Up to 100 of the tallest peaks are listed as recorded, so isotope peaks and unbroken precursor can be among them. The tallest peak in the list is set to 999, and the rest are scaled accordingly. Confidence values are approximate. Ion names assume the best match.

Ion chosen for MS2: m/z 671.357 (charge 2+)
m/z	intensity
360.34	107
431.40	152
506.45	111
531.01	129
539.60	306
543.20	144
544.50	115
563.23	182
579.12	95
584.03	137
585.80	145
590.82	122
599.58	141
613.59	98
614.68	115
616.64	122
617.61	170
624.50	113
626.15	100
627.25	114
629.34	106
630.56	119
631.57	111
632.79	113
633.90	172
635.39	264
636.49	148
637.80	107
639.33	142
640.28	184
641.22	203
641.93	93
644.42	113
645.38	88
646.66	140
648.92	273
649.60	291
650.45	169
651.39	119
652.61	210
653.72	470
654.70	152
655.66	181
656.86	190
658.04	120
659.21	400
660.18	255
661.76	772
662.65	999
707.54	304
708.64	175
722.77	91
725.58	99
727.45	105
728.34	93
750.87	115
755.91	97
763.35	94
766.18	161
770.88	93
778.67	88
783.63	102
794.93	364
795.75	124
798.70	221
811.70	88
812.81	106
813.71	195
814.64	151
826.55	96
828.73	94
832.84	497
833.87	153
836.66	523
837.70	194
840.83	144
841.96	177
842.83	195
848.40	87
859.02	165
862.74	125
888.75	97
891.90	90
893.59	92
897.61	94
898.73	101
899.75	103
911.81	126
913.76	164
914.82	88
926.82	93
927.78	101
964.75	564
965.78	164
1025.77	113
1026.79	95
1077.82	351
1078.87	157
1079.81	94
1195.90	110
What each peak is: 360.34 b3-18, 431.40 y4, 506.45 b4, 539.60 y9(2+), 544.50 y5, 635.39 b5, 662.65 parent-18(2+), 707.54 y6, 708.64 y6+i, 798.70 b6, 836.66 y7, 837.70 y7+i, 893.59 b7-18, 964.75 y8, 965.78 y8+i, 1025.77 b8, 1077.82 y9, 1078.87 y9+i, 1195.90 b10
Likeliest peptide: YTLQEYINAVK (prob. 0.99)
Modified residues: none
Share of listed intensity explained: 29%
Cleavages seen: 8 of 10
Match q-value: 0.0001
Residues the ladder does not order: Y1-T2, A9-V10

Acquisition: The sample was sourced from Selaginella moellendorffii. Recorded for this sample: run type: fraction series; material: green tissue; extract: native protein extract, size exclusion chromatography; fraction: SEC fraction 20. The protein sample was treated with trypsin for digestion. Analysis was carried out on Orbitrap Fusion Lumos. Fragment tolerance: 0.5 m/z.